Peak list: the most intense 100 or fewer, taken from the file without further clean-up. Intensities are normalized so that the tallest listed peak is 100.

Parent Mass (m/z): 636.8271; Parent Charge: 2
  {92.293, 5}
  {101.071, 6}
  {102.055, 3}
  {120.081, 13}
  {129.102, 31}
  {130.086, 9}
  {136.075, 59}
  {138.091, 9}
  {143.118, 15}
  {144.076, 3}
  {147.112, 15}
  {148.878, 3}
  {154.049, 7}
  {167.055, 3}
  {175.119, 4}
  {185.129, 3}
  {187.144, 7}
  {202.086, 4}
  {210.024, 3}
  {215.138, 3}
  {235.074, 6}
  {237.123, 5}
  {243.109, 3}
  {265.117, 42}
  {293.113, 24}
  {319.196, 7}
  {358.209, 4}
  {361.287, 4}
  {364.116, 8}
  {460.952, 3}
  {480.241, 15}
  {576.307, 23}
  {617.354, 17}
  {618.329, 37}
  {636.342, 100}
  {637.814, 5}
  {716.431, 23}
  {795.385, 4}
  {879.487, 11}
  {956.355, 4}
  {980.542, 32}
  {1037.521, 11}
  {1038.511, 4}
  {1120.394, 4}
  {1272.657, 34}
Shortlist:
  YETYVANITAK [confident, 99%]
Elemental formula: C58H89N13O19
Monoisotopic mass: 1271.6398 Da
Precursor mass error: -0.1 ppm
Share of listed intensity explained: 45%
Bonds covered: 6 of 10
From protein: Tetratricopeptide repeat-containing protein (SAMN05444388_1117, A0A1M5T6F1)
Organism: Flavobacterium johnsoniae
Neutral mass: 1271.640 Da
Residues whose order the peaks leave open: Y1-E2, A6-I8, T9-A10
Fragment assignments: {"102.055": "imm. E", "129.102": "y1-H2O", "130.086": "y1-NH3", "136.075": "imm. Y", "147.112": "y1", "187.144": "internal-IT-CO", "215.138": "internal-IT", "265.117": "a2", "293.113": "b2", "319.196": "y3", "617.354": "y6", "716.431": "y7", "879.487": "y8", "980.542": "y9"}

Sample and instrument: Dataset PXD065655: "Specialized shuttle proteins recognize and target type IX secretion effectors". In terms of species, the sample is from Flavobacterium johnsoniae. The sample: strain: CJ1827 (streptomycin-resistant derivative of ATCC 17061); material: cell lysate; medium: Casitone Yeast Extract (CYE); extract: anti-GFP co-immunoprecipitation after DSSO cross-linking. Digestion of the proteins employed trypsin. Analysis was carried out on Q Exactive Plus. Multiply charged fragments may be listed at their singly charged m/z, since the data were charge-deconvoluted.